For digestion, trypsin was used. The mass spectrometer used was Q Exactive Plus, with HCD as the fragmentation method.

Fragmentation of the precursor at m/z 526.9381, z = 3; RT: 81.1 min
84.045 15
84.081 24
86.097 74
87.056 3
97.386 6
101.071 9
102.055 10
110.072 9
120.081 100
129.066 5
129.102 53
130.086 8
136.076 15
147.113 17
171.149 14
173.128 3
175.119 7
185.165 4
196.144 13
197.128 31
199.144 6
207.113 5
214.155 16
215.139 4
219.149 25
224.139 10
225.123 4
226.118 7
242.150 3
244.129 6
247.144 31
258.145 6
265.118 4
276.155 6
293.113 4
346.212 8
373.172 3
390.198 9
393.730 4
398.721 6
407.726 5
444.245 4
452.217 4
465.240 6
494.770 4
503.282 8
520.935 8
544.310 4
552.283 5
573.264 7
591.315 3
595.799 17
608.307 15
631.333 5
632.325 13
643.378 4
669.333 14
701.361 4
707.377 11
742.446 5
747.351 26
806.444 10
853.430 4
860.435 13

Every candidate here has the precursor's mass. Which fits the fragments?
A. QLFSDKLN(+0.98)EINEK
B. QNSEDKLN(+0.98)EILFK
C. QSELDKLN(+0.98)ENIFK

Option A.

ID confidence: 0.99
Ion assignments:
84.045 → imm E-H2O
84.081 → imm K-NH3
86.097 → imm L/I
87.056 → imm N
101.071 → a1
102.055 → imm E
120.081 → imm F
129.102 → y1-H2O
130.086 → y1-NH3
147.113 → y1
214.155 → a2
224.139 → b2-H2O
225.123 → b2-NH3
242.150 → b2
244.129 → int(DK)
258.145 → y2-H2O
276.155 → y2
373.172 → y3-NH3
390.198 → y3
407.726 → b7-H2O(2+)
444.245 → int(SDKL)
465.240 → b8-H2O(2+)
494.770 → y8(2+)
503.282 → y4
520.935 → p-H2O(3+)
552.283 → y9(2+)
573.264 → b5-H2O
595.799 → y10(2+)
632.325 → y5
669.333 → y11(2+)
701.361 → b6-H2O
747.351 → y6
860.435 → y7